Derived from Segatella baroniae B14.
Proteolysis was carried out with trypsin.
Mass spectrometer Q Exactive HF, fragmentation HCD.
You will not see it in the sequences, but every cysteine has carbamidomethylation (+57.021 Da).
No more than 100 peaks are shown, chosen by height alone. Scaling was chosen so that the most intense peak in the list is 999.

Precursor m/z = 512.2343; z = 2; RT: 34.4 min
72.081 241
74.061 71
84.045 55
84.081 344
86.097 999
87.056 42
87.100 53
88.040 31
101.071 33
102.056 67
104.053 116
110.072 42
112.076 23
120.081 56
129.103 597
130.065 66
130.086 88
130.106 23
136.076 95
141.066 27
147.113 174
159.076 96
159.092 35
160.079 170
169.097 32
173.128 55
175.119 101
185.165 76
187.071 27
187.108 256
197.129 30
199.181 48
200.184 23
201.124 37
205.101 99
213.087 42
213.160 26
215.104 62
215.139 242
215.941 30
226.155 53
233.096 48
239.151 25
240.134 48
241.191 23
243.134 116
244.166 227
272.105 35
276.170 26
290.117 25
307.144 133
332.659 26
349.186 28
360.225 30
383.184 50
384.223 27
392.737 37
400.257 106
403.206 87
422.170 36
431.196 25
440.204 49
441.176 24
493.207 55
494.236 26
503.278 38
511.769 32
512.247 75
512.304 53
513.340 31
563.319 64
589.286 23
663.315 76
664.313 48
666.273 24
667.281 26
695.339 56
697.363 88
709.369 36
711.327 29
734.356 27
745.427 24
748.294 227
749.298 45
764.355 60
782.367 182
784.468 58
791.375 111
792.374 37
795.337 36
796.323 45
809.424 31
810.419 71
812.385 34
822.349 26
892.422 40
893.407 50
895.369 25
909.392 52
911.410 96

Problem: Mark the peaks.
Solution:
147.11 → y1
307.14 → y2
422.17 → y3
493.21 → y4
663.32 → y6
734.36 → y7
791.38 → y8
892.42 → y9
233.10 → b2
290.12 → b3
129.10 → y1-H2O
130.09 → y1-NH3
272.11 → b3-H2O
205.10 → a2
74.06 → imm. T
84.08 → imm. K-NH3
86.10 → imm. L/I
88.04 → imm. D
104.05 → imm. M
87.10 → imm. L/I 13C
130.11 → y1-H2O 13C
664.31 → y6 13C
792.37 → y8 13C

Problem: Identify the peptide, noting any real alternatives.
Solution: MTGAGLADCK (firm, 99%)

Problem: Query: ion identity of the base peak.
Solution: m/z 86.097 is identified as imm. L/I, representing the immonium ion of leucine or isoleucine.

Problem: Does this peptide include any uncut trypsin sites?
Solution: Count: 0.

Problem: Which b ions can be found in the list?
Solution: b2 and b3.

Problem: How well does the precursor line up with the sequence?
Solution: Compared with the calculated m/z (512.2335), the error amounts to +1.5 ppm.